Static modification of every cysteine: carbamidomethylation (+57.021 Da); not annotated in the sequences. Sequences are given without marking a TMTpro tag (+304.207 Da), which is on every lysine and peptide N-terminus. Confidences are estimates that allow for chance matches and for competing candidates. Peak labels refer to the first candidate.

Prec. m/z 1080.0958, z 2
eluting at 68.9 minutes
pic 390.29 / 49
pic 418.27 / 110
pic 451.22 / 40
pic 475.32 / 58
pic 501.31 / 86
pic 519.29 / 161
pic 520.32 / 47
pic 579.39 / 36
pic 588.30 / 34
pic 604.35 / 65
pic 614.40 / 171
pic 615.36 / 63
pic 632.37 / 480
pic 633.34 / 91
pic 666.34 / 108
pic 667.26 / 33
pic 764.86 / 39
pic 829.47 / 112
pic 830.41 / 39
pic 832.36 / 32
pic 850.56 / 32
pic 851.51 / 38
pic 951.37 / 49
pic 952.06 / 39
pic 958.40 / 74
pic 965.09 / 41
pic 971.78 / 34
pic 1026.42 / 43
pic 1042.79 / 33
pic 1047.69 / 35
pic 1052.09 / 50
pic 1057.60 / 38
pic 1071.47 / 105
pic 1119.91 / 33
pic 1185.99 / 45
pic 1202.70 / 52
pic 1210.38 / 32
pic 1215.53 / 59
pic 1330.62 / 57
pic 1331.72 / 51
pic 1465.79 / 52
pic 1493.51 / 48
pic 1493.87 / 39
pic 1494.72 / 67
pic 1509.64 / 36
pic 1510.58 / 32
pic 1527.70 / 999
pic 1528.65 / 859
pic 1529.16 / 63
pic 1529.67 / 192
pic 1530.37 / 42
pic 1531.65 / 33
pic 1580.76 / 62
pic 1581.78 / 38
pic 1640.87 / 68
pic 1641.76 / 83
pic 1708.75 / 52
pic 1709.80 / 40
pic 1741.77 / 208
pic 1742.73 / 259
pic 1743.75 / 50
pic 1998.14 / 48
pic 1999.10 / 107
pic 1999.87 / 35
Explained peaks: y1 = 451.22, y2 = 579.39, y3 = 666.34, y4 = 829.47, y5 = 958.40, y7 = 1215.53, y10 = 1527.70, y11 = 1640.87, y12 = 1741.77, b1 = 418.27, b2 = 519.29, b3 = 632.37, b9 = 1330.62, b10 = 1493.87, b11 = 1580.76, b12 = 1708.75, y10-18 = 1509.64, b2-18 = 501.31, b3-18 = 614.40, a1 = 390.29, a3 = 604.35, a10 = 1465.79, b2 isotope = 520.32, b3 isotope = 633.34, y3 isotope = 667.26, y4 isotope = 830.41, b9 isotope = 1331.72, y10-18 isotope = 1510.58, y10 isotope = 1528.65, b11 isotope = 1581.78, y11 isotope = 1641.76, b12 isotope = 1709.80, y12 isotope = 1742.73
ID: ITIPSQEQEYSQK
How sure: high, 99%
Elemental formula: C83[13C]14H157N19[15N]4O31; Matched intensity: 74%; Cleavages seen: 9 of 12; Residues the ladder does not order: P4-Q6, E7-Q8

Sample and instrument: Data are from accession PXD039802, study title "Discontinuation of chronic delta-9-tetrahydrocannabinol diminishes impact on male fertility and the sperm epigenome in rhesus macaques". The material is from Macaca mulatta. Sample details: run type: fraction series; material: seminal fluid; mixed conditions: pre-THC, moderate THC, heavy THC and post-discontinuation samples plus pooled reference. Enzymatic digestion was performed using trypsin. Measured on Orbitrap Fusion. Fragment m/z values are accurate only to about 0.5.